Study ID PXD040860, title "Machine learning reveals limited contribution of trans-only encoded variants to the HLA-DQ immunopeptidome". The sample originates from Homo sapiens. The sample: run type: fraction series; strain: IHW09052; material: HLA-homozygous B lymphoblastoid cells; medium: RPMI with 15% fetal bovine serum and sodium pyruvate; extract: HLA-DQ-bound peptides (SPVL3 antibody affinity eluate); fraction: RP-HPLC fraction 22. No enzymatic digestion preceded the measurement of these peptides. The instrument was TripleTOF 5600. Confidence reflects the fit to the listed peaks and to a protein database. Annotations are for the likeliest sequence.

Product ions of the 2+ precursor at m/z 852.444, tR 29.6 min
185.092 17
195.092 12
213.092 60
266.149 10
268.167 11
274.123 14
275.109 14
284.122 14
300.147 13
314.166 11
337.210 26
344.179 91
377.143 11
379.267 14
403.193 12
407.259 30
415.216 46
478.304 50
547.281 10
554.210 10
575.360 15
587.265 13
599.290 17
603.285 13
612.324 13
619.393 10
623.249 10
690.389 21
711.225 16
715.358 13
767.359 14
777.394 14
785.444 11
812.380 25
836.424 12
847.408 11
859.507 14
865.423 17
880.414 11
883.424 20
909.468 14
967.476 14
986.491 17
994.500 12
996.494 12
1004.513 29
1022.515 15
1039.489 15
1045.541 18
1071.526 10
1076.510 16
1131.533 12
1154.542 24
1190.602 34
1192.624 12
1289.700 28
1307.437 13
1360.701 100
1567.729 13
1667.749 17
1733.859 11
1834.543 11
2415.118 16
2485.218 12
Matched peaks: y3 +PDL = 344.179 | y4 +A = 415.216 | b3 +APP = 266.149 | b5 +VL = 478.304 | b6 +P = 575.360 | b11 = 1022.515 | b13 +PA = 1190.602 | b15 +VA = 1360.701 | b11-H2O = 1004.513 | int(PAV) = 268.167 | int(PAD) = 284.122
Top hit: APPVLPADSSSPAVAPDL, strong, 90%
Mods: none
Matched intensity: 33%
Bonds covered: 7 of 17
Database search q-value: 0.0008
Organism: Homo sapiens
Observed mass: 1702.873 Da